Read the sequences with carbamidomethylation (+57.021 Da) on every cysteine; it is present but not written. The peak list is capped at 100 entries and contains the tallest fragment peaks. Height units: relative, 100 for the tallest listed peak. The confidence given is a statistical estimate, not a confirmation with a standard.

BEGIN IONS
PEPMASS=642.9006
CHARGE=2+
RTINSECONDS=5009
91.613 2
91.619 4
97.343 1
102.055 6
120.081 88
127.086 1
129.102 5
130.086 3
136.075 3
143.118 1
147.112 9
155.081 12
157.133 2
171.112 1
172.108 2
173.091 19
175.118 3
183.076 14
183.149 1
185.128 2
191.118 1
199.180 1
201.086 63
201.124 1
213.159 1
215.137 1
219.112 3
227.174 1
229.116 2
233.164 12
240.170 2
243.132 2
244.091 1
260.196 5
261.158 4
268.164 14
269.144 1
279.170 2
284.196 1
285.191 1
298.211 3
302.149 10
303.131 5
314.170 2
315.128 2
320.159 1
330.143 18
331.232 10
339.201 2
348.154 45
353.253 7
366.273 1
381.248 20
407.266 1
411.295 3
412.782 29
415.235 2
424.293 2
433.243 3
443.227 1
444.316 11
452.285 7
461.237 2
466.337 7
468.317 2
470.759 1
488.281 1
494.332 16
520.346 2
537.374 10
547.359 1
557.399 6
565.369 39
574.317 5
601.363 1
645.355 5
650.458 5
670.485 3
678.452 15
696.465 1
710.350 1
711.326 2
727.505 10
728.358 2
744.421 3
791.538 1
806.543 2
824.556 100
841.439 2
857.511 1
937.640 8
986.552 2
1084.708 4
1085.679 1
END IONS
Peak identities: 147.112 (y1), 260.196 (y2), 331.232 (y3), 444.316 (y4), 557.399 (y5), 670.485 (y6), 727.505 (y7), 824.556 (y8), 412.782 (y8^2), 937.640 (y9), 1084.708 (y10), 201.086 (b2), 348.154 (b3), 461.237 (b4), 129.102 (y1-H2O), 130.086 (y1-NH3), 183.076 (b2-H2O), 330.143 (b3-H2O), 443.227 (b4-H2O), 102.055 (a1), 173.091 (a2), 320.159 (a3), 433.243 (a4), 127.086 (int PG-CO), 143.118 (int GL-CO), 155.081 (int PG), 157.133 (int LA-CO), 171.112 (int GL), 185.128 (int LA), 191.118 (int AF-CO), 199.180 (int LL-CO), 219.112 (int AF), 227.174 (int LL), 233.164 (int FL-CO), 261.158 (int FL), 268.164 (int LPG), 284.196 (int GLL), 298.211 (int LLA), 381.248 (int LPGL), 411.295 (int LLLA), 415.235 (int FLPG), 494.332 (int PGLLL), 565.369 (int PGLLLA), 120.081 (imm(F))
Call: EAFLPGLLLAIK [secure, 99%]
Mods: none; Chemical formula: C63H105N13O15; Explained intensity: 81%; Measured neutral mass: 1283.787 Da; Residues the ladder does not order: E1-A2
Probable co-eluting peptide: QAAITNEIVEIVAGADALK [z=3] - 574.317 (y6), 645.355 (y7), 728.358 (b7), 744.421 (y8), 841.439 (b8), 857.511 (y9), 986.552 (y10)

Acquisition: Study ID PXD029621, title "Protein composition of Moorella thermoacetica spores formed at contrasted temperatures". This sample is of Moorella thermoacetica ATCC 39073 origin. Recorded for this sample: strain: ATCC 39073; material: spores; treatment: sporulation at 55 °C; medium: meat liver agar; extract: total spore protein extract. Protease for the digest: trypsin. Instrument = Exactive Plus; fragmentation = HCD.